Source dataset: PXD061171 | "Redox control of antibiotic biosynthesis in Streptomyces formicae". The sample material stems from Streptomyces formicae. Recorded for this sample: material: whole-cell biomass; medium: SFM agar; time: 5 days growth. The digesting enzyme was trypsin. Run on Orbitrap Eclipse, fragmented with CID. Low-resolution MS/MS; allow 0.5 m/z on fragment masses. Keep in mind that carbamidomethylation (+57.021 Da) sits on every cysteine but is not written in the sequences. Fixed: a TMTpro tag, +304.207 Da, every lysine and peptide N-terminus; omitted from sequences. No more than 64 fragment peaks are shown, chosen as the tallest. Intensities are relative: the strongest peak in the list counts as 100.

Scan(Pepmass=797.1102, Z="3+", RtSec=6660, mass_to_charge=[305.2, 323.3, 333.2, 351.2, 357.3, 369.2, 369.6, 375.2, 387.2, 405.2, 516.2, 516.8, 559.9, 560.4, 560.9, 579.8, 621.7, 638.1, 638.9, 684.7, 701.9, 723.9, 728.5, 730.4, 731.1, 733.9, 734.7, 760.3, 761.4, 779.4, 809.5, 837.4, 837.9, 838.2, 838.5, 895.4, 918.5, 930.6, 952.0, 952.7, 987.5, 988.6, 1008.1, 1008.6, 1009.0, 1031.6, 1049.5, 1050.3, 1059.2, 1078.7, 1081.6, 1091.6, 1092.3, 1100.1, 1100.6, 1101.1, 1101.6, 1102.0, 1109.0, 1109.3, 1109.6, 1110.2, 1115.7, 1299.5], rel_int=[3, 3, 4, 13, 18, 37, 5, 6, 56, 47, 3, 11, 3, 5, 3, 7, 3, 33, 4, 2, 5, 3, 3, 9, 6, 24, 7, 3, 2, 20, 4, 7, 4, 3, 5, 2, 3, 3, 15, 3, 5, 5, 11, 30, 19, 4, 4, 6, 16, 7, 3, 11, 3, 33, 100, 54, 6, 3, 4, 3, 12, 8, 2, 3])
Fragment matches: 357.3 = y_4-H2O, 375.2 = y_4, 638.1 = b_10²⁺, 701.9 = b_11²⁺, 730.4 = b_12²⁺, 837.4 = b_14²⁺, 918.5 = b_6, 930.6 = y_9, 952.0 = b_16²⁺, 987.5 = y_10, 1008.6 = b_17²⁺, 1031.6 = b_7, 1100.1 = b_19-H2O²⁺, 1109.6 = b_19²⁺, 1115.7 = y_11
Best candidate: SADQVLLSGVQGITDLITTPG 90%
Calculated monoisotopic mass: 2388.3073 Da
Precursor error: +0.6 ppm
Cleavages seen: 9 of 20
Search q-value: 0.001
Measured neutral mass: 2388.309 Da
Order not shown by the fragments: S1-L6, S8-V10, I13-T14, D15-L16, P20-G21